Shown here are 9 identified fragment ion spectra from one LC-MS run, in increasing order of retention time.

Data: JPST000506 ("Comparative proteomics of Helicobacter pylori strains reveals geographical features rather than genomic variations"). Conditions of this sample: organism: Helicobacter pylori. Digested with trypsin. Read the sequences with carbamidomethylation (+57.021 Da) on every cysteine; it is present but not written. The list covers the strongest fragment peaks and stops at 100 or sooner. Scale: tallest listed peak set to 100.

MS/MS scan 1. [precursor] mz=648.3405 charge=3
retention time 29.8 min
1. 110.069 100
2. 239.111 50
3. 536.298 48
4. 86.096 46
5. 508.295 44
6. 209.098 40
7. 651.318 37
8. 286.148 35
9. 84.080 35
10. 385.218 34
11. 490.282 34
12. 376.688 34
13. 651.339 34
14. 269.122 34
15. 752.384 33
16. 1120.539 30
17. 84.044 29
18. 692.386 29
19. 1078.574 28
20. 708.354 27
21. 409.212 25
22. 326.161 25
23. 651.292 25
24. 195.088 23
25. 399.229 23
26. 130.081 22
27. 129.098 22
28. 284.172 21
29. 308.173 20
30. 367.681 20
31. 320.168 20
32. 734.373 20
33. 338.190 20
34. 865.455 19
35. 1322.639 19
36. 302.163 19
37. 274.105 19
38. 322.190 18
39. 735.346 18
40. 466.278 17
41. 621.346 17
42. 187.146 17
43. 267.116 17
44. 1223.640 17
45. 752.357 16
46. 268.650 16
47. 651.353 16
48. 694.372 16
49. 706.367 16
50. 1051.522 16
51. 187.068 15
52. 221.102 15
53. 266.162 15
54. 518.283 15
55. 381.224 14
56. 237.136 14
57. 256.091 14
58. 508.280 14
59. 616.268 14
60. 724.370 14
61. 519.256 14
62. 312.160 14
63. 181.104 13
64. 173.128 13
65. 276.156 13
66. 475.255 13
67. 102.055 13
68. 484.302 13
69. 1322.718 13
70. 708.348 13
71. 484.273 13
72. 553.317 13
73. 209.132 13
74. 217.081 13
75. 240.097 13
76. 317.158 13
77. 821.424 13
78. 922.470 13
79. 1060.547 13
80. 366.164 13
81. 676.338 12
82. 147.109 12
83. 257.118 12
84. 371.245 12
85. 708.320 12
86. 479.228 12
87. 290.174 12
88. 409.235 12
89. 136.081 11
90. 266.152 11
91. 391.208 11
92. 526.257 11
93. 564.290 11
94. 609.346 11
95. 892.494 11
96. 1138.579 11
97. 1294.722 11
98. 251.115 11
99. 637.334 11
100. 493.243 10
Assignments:
84.044 → immonium E-H2O
84.080 → immonium K-NH3
86.096 → immonium L/I
102.055 → a1+
110.069 → immonium H
256.091 → int GES-H2O
266.162 → y2-H2O+
268.650 → b4++
269.122 → b2-NH3+
274.105 → int GES
284.172 → y2+
286.148 → b2+
308.173 → int AHV
317.158 → b5-H2O++
326.161 → b5++
367.681 → b6-H2O++
371.245 → a3+
376.688 → b6++
381.224 → b3-H2O+
385.218 → y3+
399.229 → b3+
466.278 → y4-H2O+
508.295 → a4+
518.283 → b4-H2O+
526.257 → b9++
536.298 → b4+
621.346 → y5+
651.318 → b5+
692.386 → y6+
724.370 → a6+
735.346 → b6-NH3+
752.357 → b6+
821.424 → b15-H2O++
865.455 → b7+
892.494 → y8+
922.470 → b8+
1051.522 → b9+
1060.547 → y10-H2O+
1078.574 → y10+
1120.539 → b10-H2O+
Top candidate: ERLHDTIGESLAHVTHK
Probability correct: 0.90

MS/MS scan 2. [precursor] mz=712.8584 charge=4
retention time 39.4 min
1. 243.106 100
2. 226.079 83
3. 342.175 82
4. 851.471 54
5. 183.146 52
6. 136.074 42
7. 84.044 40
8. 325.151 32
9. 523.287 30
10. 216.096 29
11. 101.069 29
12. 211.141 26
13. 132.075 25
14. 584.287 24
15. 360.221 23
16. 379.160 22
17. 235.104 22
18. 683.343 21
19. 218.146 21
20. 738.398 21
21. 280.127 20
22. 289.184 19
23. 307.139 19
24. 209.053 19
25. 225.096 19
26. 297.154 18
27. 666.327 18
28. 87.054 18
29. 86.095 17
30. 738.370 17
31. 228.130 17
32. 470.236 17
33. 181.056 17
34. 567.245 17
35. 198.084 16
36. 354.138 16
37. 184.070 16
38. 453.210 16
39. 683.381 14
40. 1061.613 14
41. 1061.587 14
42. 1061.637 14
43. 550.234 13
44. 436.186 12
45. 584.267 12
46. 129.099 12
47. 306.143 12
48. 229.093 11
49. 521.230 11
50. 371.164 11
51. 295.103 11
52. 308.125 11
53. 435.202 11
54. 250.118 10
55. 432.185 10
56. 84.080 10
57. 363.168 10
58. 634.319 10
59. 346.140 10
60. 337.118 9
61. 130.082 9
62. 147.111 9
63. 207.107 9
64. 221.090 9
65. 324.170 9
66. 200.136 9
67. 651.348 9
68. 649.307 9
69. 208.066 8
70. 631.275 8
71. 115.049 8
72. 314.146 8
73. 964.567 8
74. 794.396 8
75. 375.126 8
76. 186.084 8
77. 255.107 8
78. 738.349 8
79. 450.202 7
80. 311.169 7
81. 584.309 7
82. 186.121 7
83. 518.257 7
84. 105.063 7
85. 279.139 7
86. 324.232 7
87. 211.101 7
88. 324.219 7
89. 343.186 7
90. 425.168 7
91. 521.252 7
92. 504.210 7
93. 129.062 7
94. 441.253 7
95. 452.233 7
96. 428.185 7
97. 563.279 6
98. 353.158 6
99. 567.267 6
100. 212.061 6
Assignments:
84.044 → immonium Q-NH3
84.080 → immonium K-NH3
86.095 → immonium L/I
87.054 → a1+
101.069 → immonium Q
136.074 → immonium Y
147.111 → y1+
200.136 → y2-H2O+
218.146 → y2+
225.096 → b2-H2O+
226.079 → b2-NH3+
243.106 → b2+
289.184 → y3+
325.151 → b3-NH3+
342.175 → b3+
371.164 → int QNQ
379.160 → int SQY
428.185 → int NAQN
453.210 → b4-NH3+
470.236 → b4+
567.245 → b5-NH3+
584.267 → b5+
Top candidate: NQVQNAQNQANNYGSQPILSQYVAAK
Probability correct: 0.90

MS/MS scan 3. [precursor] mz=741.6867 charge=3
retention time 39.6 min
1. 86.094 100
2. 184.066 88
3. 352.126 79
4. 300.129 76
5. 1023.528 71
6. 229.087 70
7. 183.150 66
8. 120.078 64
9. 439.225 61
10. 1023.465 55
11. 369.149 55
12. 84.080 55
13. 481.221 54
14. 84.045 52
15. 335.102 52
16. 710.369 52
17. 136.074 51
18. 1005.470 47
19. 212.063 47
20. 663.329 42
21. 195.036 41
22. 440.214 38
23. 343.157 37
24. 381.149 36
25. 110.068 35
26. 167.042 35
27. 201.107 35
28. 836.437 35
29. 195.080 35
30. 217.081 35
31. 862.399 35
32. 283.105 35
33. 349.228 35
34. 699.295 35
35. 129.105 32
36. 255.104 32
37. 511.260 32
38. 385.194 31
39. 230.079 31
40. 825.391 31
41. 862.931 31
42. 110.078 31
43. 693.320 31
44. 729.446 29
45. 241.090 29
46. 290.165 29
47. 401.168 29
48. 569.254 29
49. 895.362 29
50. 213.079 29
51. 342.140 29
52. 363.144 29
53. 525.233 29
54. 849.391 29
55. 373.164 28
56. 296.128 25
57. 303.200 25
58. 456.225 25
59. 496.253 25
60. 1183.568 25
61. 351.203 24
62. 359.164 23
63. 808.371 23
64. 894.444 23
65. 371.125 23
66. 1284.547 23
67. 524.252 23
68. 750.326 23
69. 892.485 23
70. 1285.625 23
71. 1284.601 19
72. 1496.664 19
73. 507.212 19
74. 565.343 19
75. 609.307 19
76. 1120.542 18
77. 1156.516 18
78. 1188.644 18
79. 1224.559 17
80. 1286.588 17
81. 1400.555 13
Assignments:
84.045 → immonium E-H2O
84.080 → immonium K-NH3
86.094 → immonium L/I
120.078 → immonium F
136.074 → immonium Y
212.063 → b2-NH3+
283.105 → b3-NH3+
300.129 → b3+
369.149 → b4-H2O+
439.225 → y3+
440.214 → int PLGGD
569.254 → y9++
693.320 → y5-NH3+
862.399 → y15++
1005.470 → y8-H2O+
1023.465 → y8+
1284.601 → y10+
1496.664 → b15-NH3+
Top candidate: NNASLPLGGDFNPTDRDYEK
Probability correct: 0.90

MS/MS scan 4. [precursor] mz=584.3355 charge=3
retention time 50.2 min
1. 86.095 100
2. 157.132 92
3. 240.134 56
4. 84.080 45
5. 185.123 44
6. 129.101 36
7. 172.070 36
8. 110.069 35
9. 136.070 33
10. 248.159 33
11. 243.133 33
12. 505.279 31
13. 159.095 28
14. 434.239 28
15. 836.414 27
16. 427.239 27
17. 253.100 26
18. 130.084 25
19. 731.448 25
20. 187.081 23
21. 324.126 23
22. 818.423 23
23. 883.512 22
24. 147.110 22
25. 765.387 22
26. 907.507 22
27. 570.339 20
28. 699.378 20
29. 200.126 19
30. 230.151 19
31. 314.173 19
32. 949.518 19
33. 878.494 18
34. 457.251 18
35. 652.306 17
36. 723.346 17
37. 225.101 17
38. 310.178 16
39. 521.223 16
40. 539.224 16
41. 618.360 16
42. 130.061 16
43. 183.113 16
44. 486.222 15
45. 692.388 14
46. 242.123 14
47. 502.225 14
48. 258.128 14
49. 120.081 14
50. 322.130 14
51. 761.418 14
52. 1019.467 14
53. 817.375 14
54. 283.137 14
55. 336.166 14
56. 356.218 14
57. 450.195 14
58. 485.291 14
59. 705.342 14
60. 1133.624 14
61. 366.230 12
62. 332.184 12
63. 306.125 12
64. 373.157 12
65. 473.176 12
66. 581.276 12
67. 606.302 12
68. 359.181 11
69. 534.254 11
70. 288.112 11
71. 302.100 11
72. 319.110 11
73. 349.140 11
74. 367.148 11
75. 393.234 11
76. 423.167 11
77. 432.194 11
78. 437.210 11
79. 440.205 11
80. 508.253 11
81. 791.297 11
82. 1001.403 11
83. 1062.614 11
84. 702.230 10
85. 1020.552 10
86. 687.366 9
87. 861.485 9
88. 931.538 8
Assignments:
84.080 → immonium K-NH3
86.095 → immonium L/I
110.069 → immonium H
129.101 → y1-H2O+
130.084 → y1-NH3+
147.110 → y1+
157.132 → a2+
230.151 → y2-H2O+
248.159 → y2+
366.230 → y6++
434.239 → y3+
437.210 → int LAHD
505.279 → y4+
618.360 → y5+
731.448 → y6+
1020.552 → b10+
1133.624 → b11+
Top candidate: AIALAHDNTLLLAWTK
Probability correct: 0.90

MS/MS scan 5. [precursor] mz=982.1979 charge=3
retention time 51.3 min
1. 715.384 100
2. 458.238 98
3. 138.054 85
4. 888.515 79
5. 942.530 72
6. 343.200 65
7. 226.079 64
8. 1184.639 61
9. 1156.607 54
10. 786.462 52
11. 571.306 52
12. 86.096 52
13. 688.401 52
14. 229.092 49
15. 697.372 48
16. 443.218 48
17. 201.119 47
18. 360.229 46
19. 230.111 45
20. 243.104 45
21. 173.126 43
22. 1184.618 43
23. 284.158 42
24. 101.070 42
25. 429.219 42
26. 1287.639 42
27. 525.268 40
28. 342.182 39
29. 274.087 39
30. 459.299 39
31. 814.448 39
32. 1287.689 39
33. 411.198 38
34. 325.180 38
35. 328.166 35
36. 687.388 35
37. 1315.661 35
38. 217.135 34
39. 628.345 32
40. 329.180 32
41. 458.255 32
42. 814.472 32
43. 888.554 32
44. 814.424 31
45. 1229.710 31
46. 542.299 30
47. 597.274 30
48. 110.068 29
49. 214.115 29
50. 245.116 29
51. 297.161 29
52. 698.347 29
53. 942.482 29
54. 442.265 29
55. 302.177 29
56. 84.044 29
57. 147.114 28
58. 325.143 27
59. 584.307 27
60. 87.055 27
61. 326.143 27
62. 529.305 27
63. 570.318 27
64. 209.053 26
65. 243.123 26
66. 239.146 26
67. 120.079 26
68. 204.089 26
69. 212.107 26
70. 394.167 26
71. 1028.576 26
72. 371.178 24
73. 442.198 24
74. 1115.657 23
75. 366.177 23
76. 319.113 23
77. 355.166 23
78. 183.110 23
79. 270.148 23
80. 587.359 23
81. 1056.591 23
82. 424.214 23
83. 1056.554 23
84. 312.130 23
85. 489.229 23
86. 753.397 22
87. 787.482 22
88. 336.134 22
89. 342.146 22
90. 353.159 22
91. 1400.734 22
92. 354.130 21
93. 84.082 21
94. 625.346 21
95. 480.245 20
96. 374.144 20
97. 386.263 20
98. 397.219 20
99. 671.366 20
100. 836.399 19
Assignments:
84.044 → immonium Q-NH3
84.082 → immonium K-NH3
86.096 → immonium L/I
87.055 → immonium N
120.079 → b2-NH3++
147.114 → y1+
239.146 → b2-NH3+
302.177 → int IST
328.166 → int VNN
342.182 → int VQN
343.200 → y3-NH3+
360.229 → y3+
442.265 → y4-NH3+
458.238 → b4+
459.299 → y4+
570.318 → y5-NH3+
584.307 → b11-NH3++
587.359 → y5+
628.345 → b6+
671.366 → y6-NH3+
687.388 → a7+
688.401 → y6+
697.372 → b7-H2O+
698.347 → b7-NH3+
715.384 → b7+
814.448 → b8+
888.515 → y8+
1056.554 → b10+
1115.657 → y10+
1184.618 → b11+
1229.710 → y11+
1315.661 → b12+
Top candidate: VRSDLGSVQNQMISTVNNISITQVNVK
Probability correct: 0.99

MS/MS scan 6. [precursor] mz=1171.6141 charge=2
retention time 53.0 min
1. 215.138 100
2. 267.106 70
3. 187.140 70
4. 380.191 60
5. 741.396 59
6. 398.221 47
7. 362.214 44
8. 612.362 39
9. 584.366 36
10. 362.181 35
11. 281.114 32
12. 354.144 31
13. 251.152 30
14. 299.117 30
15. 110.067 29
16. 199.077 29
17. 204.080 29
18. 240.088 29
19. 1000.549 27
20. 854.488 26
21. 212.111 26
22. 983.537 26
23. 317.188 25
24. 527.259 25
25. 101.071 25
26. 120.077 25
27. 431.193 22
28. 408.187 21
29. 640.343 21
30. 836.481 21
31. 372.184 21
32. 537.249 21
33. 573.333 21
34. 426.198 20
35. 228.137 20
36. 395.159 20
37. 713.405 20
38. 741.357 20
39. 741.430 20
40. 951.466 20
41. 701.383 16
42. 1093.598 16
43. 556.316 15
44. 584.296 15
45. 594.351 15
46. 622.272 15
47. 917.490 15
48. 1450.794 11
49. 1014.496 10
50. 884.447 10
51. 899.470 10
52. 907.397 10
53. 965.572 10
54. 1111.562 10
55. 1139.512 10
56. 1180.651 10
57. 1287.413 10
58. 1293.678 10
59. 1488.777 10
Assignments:
101.071 → immonium Q
215.138 → b2+
362.181 → int IHE-H2O
362.214 → b3+
380.191 → int IHE
398.221 → int FIH
527.259 → int FIHE
556.316 → y5-NH3+
573.333 → y5+
594.351 → b5-H2O+
612.362 → b5+
701.383 → y6+
713.405 → a6+
741.396 → b6+
836.481 → b7-H2O+
854.488 → b7+
899.470 → y8-H2O+
983.537 → b8+
1014.496 → y9-NH3+
1111.562 → b9+
1293.678 → b11-H2O+
Top candidate: TLFIHELEQSLNSEQQNLAK
Probability correct: 0.90

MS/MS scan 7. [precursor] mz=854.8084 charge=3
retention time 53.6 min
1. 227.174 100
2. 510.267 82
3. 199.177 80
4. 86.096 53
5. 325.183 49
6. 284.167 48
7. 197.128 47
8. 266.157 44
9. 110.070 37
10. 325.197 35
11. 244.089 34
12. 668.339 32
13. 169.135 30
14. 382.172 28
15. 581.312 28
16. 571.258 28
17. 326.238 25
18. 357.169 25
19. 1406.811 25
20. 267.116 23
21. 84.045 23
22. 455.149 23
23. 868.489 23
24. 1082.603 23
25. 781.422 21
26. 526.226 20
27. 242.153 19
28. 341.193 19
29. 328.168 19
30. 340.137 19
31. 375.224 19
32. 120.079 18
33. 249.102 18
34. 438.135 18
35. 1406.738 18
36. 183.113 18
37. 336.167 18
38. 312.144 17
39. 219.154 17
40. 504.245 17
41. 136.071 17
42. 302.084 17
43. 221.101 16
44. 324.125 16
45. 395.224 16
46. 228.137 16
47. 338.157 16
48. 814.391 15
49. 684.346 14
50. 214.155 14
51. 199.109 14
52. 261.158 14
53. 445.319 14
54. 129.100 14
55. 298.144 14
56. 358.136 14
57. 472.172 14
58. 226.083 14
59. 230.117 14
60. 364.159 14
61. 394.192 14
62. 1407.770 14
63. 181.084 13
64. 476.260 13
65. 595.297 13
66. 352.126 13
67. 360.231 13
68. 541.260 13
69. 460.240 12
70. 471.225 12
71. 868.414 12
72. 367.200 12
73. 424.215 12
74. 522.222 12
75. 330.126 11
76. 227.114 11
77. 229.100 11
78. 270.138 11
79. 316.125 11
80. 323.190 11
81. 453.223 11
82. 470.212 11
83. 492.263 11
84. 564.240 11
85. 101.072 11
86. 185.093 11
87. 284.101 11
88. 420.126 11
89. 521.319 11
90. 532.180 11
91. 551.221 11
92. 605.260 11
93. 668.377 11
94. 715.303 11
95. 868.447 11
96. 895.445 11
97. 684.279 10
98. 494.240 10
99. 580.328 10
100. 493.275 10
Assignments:
84.045 → immonium E-H2O
86.096 → immonium L/I
101.072 → immonium Q
110.070 → immonium H
120.079 → immonium F
129.100 → y1-H2O+
199.177 → a2+
227.174 → b2+
284.167 → y2+
326.238 → b3+
358.136 → int NEN
364.159 → int PEH
492.263 → y4-H2O+
504.245 → int FLNE
510.267 → y4+
581.312 → y5+
668.339 → y6+
781.422 → y7+
868.447 → y8+
1082.603 → y10+
1406.738 → y13+
Top candidate: LIVFLNENNVPVQLTSISAPEHK
Probability correct: 0.90

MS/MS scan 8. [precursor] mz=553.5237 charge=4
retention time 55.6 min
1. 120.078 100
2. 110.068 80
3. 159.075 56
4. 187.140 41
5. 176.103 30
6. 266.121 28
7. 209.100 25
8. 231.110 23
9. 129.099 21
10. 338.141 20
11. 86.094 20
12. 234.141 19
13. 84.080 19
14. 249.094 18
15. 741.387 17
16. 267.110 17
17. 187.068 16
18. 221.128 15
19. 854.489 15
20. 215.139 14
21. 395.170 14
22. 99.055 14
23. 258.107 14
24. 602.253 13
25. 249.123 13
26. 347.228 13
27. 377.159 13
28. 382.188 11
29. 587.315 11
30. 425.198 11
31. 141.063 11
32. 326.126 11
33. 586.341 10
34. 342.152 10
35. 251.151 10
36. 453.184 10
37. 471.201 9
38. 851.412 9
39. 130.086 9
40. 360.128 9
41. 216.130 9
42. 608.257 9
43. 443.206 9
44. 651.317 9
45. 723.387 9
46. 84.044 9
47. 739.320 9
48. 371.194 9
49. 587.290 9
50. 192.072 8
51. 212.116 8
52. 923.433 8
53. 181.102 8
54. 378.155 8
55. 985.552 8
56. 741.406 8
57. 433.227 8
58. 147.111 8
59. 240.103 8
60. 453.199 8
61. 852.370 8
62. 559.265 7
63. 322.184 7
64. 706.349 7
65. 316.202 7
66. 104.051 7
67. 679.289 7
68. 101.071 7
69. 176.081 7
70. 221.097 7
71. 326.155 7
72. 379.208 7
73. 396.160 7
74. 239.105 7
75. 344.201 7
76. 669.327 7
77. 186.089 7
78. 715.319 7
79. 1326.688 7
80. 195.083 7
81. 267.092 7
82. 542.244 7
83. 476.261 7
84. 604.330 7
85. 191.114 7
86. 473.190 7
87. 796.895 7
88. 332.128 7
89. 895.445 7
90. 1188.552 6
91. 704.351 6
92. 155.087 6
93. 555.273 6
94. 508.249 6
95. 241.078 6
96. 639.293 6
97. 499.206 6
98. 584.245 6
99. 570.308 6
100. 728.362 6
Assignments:
84.044 → immonium E-H2O
84.080 → immonium K-NH3
86.094 → immonium L/I
101.071 → immonium Q
104.051 → immonium M
110.068 → immonium H
120.078 → immonium F
130.086 → y1-NH3+
147.111 → y1+
159.075 → a2+
187.068 → b2+
234.141 → y2+
322.184 → int IAH
326.126 → int GHM
342.152 → int FGH
347.228 → y3+
371.194 → y6++
379.208 → int IHQ
382.188 → int HMI
443.206 → b8++
453.199 → b12+++
471.201 → int HEFG
508.249 → int IHQE
555.273 → y14+++
604.330 → y5+
723.387 → y6-H2O+
728.362 → y12++
741.387 → y6+
796.895 → y13++
854.489 → y7+
1326.688 → y11+
Top candidate: DAFTIAHEFGHMIHQELSK
Probability correct: 0.99

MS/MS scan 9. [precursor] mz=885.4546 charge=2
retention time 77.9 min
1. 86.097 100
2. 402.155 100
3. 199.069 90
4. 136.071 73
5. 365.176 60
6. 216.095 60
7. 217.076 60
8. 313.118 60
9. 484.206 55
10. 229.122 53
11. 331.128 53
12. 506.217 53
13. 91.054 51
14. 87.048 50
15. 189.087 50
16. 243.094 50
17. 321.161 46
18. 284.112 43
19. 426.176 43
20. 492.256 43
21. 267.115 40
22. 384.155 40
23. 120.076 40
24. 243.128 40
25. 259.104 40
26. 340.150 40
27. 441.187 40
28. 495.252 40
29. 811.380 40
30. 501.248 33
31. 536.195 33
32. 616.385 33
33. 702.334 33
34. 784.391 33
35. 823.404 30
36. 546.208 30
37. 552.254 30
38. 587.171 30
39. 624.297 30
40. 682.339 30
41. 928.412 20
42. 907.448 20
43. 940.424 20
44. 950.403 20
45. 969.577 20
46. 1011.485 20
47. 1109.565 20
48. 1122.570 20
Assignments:
86.097 → immonium L/I
189.087 → a2+
199.069 → b2-H2O+
313.118 → b3-H2O+
331.128 → b3+
384.155 → b4-H2O+
402.155 → b4+
495.252 → y4+
624.297 → y5+
Top candidate: DTNAIIEYILENFSK
Probability correct: 0.90